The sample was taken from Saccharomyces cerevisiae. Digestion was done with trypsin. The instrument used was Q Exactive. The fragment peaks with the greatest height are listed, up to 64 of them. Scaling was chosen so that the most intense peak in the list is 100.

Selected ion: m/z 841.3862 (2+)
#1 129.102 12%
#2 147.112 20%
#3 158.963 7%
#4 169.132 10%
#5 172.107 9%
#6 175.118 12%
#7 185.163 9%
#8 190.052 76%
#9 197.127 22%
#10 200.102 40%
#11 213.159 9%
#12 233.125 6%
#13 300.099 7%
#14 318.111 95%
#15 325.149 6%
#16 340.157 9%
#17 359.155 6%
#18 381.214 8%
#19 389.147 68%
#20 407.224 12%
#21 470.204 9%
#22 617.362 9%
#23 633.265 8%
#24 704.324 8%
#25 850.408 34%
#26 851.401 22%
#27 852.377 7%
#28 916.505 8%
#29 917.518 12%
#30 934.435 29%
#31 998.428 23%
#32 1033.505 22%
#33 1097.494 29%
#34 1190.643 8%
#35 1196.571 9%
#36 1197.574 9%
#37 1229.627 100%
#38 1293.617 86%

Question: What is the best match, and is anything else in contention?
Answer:
1. (ac)-M(ox)QAPVVFM(ox)NASQER | 0.99

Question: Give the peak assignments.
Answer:
ion	m/z
y11-CH4SO	1229.627
b2	318.111
y11	1293.617
b1	190.052
b3	389.147
int. QA	200.102
y9	1097.494
y8-CH4SO	934.435
y8	998.428
int. PV	197.127
y9-CH4SO	1033.505
y1	175.118
int. PV-CO	169.132
int. QA-CO	172.107
y10 isotope	1197.574
y10	1196.571
y6	704.324
b2-H2O	300.099
b3-CH4SO	325.149
Likely also present: ATDAMTTAPTTPIPYK (2+, m/z 839.92): y1 147.112, b4 359.155, y3 407.224, y5 617.362, y8 916.505